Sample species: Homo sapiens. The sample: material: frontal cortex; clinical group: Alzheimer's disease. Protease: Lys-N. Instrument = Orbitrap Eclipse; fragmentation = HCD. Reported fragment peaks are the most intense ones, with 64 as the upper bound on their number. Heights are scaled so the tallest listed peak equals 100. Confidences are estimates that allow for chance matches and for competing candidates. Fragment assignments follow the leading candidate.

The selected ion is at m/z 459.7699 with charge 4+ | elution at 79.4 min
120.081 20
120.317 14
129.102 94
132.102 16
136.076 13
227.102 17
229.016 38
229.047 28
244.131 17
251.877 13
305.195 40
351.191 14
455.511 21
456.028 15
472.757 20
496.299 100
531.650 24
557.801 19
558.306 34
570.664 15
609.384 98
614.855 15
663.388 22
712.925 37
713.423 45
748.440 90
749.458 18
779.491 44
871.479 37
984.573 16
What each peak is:
imm F: 120.081
y1: 132.102
b2-NH3: 227.102
b2: 244.131
y5++: 305.195
parent-NH3++++: 455.511
b9++: 472.757
y4: 496.299
y15+++: 531.650
b11++: 557.801
y5: 609.384
y13++: 712.925
y13++ 13C: 713.423
y14++: 748.440
y7: 779.491
Proposed peptide: KDPASFRAAIGLLARHL (prob. 0.99)
Precursor mass error: -1.4 ppm
Backbone bonds with an ion: 9 of 16
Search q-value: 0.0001
Protein: Adenine phosphoribosyltransferase (APRT, P07741)
Taxon: Homo sapiens
Observed mass: 1835.050 Da